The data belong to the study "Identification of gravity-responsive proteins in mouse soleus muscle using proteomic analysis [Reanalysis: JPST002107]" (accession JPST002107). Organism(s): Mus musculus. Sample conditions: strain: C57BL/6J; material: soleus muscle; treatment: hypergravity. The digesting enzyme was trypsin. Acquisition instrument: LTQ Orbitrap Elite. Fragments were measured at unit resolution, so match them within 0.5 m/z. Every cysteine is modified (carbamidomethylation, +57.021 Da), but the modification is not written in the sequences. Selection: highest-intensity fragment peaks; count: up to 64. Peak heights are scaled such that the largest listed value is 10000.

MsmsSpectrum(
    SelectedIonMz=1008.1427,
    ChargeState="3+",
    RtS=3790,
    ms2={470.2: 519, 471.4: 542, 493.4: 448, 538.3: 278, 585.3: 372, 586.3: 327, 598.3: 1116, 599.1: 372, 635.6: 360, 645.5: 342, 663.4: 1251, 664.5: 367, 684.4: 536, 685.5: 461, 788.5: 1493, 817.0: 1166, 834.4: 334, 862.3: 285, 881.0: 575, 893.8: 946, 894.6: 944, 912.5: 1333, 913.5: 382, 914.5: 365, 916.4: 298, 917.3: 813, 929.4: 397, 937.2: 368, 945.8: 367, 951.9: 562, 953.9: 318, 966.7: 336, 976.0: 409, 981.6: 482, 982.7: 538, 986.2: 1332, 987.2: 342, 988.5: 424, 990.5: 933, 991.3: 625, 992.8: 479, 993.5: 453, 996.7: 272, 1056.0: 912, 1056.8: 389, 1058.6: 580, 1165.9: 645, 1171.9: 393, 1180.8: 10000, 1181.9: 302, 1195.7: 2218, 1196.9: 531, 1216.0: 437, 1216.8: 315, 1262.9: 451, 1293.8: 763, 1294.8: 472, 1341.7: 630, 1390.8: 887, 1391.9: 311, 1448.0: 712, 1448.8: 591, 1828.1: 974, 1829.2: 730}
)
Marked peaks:
1180.8 → y(25)++
1195.7 → y(13)
788.5 → y(17)++
912.5 → y(10)
663.4 → b(8)
817.0 → y(18)++
598.3 → y(13)++
1828.1 → b(20)
1056.0 → b(23)++
1390.8 → b(15)
1829.2 → b(20) M+1
1448.0 → b(16)
1341.7 → y(29)++
1058.6 → b(12)
881.0 → y(19)++
684.4 → y(7)-NH3
1196.9 → y(13) M+1
1262.9 → b(14)
913.5 → y(10) M+1
664.5 → b(8) M+1
645.5 → b(8)-H2O
1391.9 → b(15) M+1
Likeliest peptide: GLP(ox)GPPGAP(ox)GPQGFQGPPGEPGEPGGSGPMGPR (prob. 30%); else GLPGPP(ox)GAP(ox)GPQGFQGPPGEPGEPGGSGPMGPR (prob. 10%); else anything else (prob. 60%)
Positional isomers that this scan does not fully resolve.